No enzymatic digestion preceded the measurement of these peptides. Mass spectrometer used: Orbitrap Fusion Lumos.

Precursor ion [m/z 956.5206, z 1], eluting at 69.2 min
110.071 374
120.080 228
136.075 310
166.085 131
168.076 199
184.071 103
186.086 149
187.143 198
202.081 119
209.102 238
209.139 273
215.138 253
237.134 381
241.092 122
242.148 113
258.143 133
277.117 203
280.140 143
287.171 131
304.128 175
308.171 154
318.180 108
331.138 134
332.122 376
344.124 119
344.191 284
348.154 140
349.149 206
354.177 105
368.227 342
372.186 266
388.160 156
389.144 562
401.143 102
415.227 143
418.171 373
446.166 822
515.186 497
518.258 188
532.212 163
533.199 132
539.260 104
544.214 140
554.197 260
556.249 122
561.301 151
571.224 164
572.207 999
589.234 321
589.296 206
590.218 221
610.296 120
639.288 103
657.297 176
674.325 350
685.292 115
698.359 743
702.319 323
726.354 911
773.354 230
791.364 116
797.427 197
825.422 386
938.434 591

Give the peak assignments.
y3 +HVL 368.227 | b3 +GLF 318.180 | b5 +EA 518.258 | b6 +A 589.296 | b7 +H 726.354 | b8 +V 825.422 | a6 561.301 | a7 698.359 | a8 797.427 | imm H 110.071 | imm F 120.080

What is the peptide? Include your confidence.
{"GLFEAAHVL": "99%"}

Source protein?
DmX-like protein 1 (DMXL1, Q9Y485, Homo sapiens), residues 1310 to 1318; the same sequence is also encoded elsewhere (other genes: 1).